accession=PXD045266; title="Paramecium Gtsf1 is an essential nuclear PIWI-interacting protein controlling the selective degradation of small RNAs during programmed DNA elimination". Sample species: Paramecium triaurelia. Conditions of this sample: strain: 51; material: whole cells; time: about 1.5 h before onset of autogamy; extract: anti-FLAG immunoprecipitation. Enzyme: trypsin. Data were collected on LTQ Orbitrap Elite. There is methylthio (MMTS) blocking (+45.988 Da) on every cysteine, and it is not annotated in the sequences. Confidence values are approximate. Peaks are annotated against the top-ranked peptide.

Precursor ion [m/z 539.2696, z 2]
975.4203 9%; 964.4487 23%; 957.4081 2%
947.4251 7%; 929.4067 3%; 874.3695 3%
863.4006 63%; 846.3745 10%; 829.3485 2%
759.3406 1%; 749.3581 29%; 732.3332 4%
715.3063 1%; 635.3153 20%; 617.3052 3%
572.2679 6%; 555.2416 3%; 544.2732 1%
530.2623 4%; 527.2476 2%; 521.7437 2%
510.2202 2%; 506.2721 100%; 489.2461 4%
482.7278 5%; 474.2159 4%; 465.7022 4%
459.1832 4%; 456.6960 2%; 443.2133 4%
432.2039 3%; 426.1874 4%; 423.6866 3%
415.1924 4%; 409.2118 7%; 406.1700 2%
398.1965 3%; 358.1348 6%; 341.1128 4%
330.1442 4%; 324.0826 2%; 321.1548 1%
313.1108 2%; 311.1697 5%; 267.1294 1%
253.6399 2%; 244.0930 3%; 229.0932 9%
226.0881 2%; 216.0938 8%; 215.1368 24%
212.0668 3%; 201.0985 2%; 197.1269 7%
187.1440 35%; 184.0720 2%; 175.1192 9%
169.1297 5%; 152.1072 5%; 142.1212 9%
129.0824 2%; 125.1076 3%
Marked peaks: 175.1192 [y1] | 506.2721 [y4] | 253.6399 [y4++] | 635.3153 [y5] | 749.3581 [y6] | 863.4006 [y7] | 432.2039 [y7++] | 964.4487 [y8] | 482.7278 [y8++] | 215.1368 [b2] | 572.2679 [b5] | 321.1548 [y2-NH3] | 489.2461 [y4-NH3] | 617.3052 [y5-H2O] | 732.3332 [y6-NH3] | 846.3745 [y7-NH3] | 423.6866 [y7-NH3++] | 947.4251 [y8-NH3] | 474.2159 [y8-NH3++] | 197.1269 [b2-H2O] | 311.1697 [b3-H2O] | 555.2416 [b5-NH3] | 187.1440 [a2] | 544.2732 [a5] | 530.2623 [p-H2O++] | 201.0985 [int NN-CO] | 229.0932 [int NN] | 244.0930 [int NE] | 358.1348 [int NNE] | 459.1832 [int TNNE]
Candidates: {"LTNNEPAYR": "99%"}
Mods: none
Molecular formula: C46H72N14O16
Monoisotopic mass: 1076.5251 Da
Mass error: -0.4 ppm
Matched intensity: 78%
Bonds covered: 6 of 8